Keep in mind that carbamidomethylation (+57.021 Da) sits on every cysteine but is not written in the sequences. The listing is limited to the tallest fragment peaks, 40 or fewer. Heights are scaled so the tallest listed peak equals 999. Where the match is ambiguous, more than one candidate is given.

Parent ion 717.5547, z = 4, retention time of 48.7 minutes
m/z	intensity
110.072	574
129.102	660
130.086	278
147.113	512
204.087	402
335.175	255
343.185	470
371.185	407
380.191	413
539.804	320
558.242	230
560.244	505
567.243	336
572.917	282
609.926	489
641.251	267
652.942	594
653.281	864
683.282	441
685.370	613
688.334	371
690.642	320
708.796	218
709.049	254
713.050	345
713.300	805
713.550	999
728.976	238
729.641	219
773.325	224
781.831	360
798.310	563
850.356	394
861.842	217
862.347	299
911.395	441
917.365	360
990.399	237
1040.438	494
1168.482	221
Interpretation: SNRSDKAEEQCQEHQELDCTSGMK
Conf.: 0.99
Modified residues: only the fixed ones
Molecular formula: C110H179N37O47S3
Calculated monoisotopic mass: 2866.1916 Da
Precursor mass error: -0.7 ppm
Matched intensity: 81%
Protein match: A-kinase anchor protein 4 (AKAP4, Q5JQC9)
Location: 667-690
Organism: Homo sapiens
Residues the ladder does not order: S1-D5, E9-Q10, Q12-E13, C19-S21, G22-M23
Annotated peaks: y1+ +K at 147.113; y3+ +GM at 335.175; y6+ +CTS at 683.282; y7+ +D at 798.310; y8+ +L at 911.395; y9+ +E at 1040.438; y10+ +Q at 1168.482; y14++ at 861.842; y16++ +EQ at 990.399; b5+ at 560.244; b6+ +K at 688.334; b7++ +A at 380.191; b11++ at 653.281; b13++ +QE at 781.831; b14++ +H at 850.356; b14+++ at 567.243; b15+++ +Q at 609.926; b16+++ +E at 652.942; b17+++ +L at 690.642; b18+++ +D at 728.976; y1-H2O+ at 129.102; y1-NH3+ at 130.086; y15-NH3++ at 917.365; b7-H2O++ at 371.185; b12-NH3++ at 708.796; b13-NH3++ at 773.325; prec-H2O++++ at 713.050; prec-NH3++++ at 713.300; imm. H at 110.072; prec-NH3++++ isotope at 713.550; y14++ isotope at 862.347

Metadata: The specimen is from Homo sapiens. Precursors were fragmented using HCD.